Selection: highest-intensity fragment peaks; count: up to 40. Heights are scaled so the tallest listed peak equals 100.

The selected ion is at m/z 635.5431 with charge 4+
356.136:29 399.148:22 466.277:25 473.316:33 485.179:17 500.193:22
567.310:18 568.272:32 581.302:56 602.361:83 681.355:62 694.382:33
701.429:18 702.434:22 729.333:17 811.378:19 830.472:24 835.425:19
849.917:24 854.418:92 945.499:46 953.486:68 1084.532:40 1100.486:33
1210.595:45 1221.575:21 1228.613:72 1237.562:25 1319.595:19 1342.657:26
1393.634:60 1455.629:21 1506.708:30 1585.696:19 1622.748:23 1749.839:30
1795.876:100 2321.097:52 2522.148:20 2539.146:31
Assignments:
m/z 466.277: y3 +KYR
m/z 581.302: y4 +D
m/z 694.382: y5 +L
m/z 854.418: y6 +C[+57.0215]
m/z 953.486: y7 +V
m/z 1084.532: y8 +M
m/z 1221.575: y9 +H
m/z 1393.634: y11 +DG
m/z 1506.708: y12 +I
m/z 811.378: y13^2+ +D
m/z 1749.839: y14 +K
m/z 2321.097: y19
m/z 356.136: b3 +SMH
m/z 485.179: b4 +E
m/z 1455.629: b13
m/z 2539.146: prec
Match: SMHEFSAKDIDGHMVC[+57.0215]LDKYR
Confidence: confident, 99%
Formula: C108H167N31O34S3 | Theoretical neutral mass: 2538.1454 Da | Share of listed intensity explained: 43% | Cleavages seen: 14 of 20 | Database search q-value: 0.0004 | From protein: Phospholipid hydroperoxide glutathione peroxidase GPX4 (Gpx4, O70325) | Residues: 40-60 | Precursor neutral mass: 2538.143 Da

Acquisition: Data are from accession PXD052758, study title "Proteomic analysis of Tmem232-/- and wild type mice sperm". Sample organism: Mus musculus. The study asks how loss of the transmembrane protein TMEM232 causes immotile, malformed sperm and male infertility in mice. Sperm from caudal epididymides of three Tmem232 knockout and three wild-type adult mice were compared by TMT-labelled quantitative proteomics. The sample: material: sperm from caudal epididymis; time: 8 weeks old; multiplexed genotypes: Tmem232 knockout and wild type. Digestion was done with trypsin. Analysis was carried out on timsTOF Pro. The software merged each recognised isotope cluster into one peak at charge 1.